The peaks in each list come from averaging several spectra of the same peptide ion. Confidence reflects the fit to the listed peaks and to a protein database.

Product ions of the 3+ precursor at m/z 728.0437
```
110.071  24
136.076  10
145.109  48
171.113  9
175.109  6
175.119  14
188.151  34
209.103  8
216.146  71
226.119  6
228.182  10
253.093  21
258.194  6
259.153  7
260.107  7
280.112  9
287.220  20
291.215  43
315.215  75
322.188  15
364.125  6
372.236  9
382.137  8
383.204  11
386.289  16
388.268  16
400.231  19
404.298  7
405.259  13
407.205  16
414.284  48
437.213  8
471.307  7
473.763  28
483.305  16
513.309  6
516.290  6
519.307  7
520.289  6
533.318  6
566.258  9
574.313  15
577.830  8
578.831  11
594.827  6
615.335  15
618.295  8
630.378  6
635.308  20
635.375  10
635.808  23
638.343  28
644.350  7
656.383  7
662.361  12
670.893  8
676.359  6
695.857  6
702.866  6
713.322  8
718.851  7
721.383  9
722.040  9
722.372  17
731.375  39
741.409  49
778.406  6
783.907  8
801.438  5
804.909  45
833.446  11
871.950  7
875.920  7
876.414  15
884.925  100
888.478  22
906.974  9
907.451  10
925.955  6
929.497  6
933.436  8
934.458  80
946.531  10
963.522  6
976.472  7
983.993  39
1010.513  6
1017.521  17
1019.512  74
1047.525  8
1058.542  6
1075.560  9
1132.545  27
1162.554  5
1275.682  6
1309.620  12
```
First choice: (itraq4)-AVVC(cam)FGESLEQREQNK(itraq4) (secure, 99%)
PTMs: an iTRAQ 4-plex tag on the N-terminus, carbamidomethylation on C4 and an iTRAQ 4-plex tag on K16; Formula: C87[13C]6H152N26[15N]2O30S; Explained intensity: 56%
Fragment assignments: 884.93 [y13 2+], 934.46 [y14 2+], 315.22 [b2], 216.15 [b1], 145.11 [whole tag], 414.28 [b3], 804.91 [y12 2+], 291.22 [y1], 731.38 [y11 2+], 983.99 [y15 2+], 188.15 [a1], 473.76 [y6 2+], 638.34 [y9 2+], 287.22 [a2], 722.37 [precursor-NH3 3+], 386.29 [a3], 574.31 [b4], 876.41 [y13-NH3 2+], 405.26 [y2], 662.36 [y4], 907.45 [b7], 722.04 [precursor-H2O 3+], 721.38 [b5], 1075.56 [y7], 644.35 [y4-H2O], 260.11 [int. VC(cam)], 976.47 [b8-H2O], 875.92 [y13-H2O 2+], 533.32 [y3], 516.29 [y3-NH3], 778.41 [b6], 702.87 [y10 2+], 594.83 [y8 2+], 1058.54 [y7-NH3], 929.50 [y6-NH3], 1275.68 [y9], 801.44 [y5-NH3]

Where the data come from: Material from Plasmodium falciparum was analysed. For these spectra the fragmentation method was HCD.